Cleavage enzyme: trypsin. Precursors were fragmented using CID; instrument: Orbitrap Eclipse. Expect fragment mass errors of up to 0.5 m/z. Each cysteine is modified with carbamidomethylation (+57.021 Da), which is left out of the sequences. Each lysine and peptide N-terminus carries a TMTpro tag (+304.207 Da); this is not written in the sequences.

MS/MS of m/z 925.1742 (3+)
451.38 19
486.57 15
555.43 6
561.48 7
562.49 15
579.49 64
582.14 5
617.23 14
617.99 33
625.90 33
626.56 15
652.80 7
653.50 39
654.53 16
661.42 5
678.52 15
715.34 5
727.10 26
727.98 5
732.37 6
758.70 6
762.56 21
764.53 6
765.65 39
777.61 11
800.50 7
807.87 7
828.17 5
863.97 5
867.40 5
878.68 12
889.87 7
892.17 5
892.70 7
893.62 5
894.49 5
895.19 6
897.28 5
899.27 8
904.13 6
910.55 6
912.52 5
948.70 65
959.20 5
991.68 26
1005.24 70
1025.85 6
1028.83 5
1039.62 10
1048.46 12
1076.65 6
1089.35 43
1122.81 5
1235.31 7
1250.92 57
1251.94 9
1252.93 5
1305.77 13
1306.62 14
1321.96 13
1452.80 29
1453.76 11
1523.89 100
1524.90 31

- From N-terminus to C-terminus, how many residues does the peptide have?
  19 residues long.

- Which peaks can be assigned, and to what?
  m/z 451.38: y1 +K
m/z 579.49: y2 +Q
m/z 678.52: y3 +V
m/z 765.65: y4 +S
m/z 878.68: y5 +L
m/z 1025.85: y6 +F
m/z 1250.92: y8 +PQ
m/z 625.90: y8++
m/z 1321.96: y9 +A
m/z 892.17: y13++
m/z 777.61: b4
m/z 991.68: b6 +DV
m/z 617.99: b8++ +NE
m/z 1305.77: b9 +A
m/z 653.50: b9++
m/z 1452.80: b10 +F
m/z 727.10: b10++
m/z 1523.89: b11 +A
m/z 762.56: b11++
m/z 948.70: b14++ +PQF
m/z 1005.24: b15++ +L
m/z 1048.46: b16++ +S
m/z 561.48: y2-H2O
m/z 562.49: y2-NH3
m/z 1039.62: b16-H2O++
m/z 1089.35: b17-H2O++
m/z 1251.94: y8 isotope
m/z 1453.76: b10 isotope
m/z 1524.90: b11 isotope

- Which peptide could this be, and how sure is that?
  MDLIDVNEAFAPQFLSVQK
Reliability: 0.99

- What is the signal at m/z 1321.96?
  The peak at m/z 1321.96 is the ion y9, which here means the last 9 residues (APQFLSVQK), charge 1+.

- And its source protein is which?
  3-ketoacyl-CoA thiolase, mitochondrial (Acaa2, Q8BWT1), residues 314 to 332.

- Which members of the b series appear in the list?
  b4, b6, b8, b9, b10, b11, b14, b15 and b16.

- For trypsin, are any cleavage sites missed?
  It has none.